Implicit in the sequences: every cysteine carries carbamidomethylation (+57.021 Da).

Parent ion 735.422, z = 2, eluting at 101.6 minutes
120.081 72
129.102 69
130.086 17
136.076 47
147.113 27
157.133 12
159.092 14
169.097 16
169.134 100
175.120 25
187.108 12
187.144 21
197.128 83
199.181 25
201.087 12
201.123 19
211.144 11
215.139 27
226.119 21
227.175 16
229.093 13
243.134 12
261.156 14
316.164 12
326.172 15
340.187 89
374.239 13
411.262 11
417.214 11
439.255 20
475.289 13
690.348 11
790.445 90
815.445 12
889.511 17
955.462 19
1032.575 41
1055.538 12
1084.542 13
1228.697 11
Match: AGIPVE(me)VPAFTLNK
Confidence in the match: fairly confident, 90%
Mods: methylation on E6
Chemical formula: C69H112N16O19
Theoretical neutral mass: 1468.8290 Da
Explained intensity: 47%
Fragment ions:
120.081 72 imm. F
129.102 69 y1-18
130.086 17 y1-17
136.076 47 unassigned
147.113 27 y1
157.133 12 unassigned
159.092 14 unassigned
169.097 16 unassigned
169.134 100 unassigned
175.120 25 unassigned
187.108 12 unassigned
187.144 21 unassigned
197.128 83 unassigned
199.181 25 unassigned
201.087 12 unassigned
201.123 19 unassigned
211.144 11 unassigned
215.139 27 unassigned
226.119 21 unassigned
227.175 16 unassigned
229.093 13 unassigned
243.134 12 unassigned
261.156 14 y2
316.164 12 internal PAF
326.172 15 unassigned
340.187 89 internal PVE(me)
374.239 13 y3
411.262 11 unassigned
417.214 11 internal PAFT
439.255 20 internal PVE(me)V
475.289 13 y4
690.348 11 unassigned
790.445 90 y7
815.445 12 unassigned
889.511 17 y8
955.462 19 unassigned
1032.575 41 y9
1055.538 12 unassigned
1084.542 13 unassigned
1228.697 11 y11

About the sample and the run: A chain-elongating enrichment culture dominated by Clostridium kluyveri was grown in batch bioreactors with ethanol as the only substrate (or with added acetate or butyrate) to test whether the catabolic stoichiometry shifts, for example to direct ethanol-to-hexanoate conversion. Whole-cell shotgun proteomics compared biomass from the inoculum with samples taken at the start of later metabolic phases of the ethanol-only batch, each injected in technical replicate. Recorded for this sample: organism: Clostridium kluyveri-dominated enrichment culture; material: cell pellet; medium: mineral medium. Proteins were cut into peptides with trypsin. The spectra come from Q Exactive, and fragmentation was by HCD.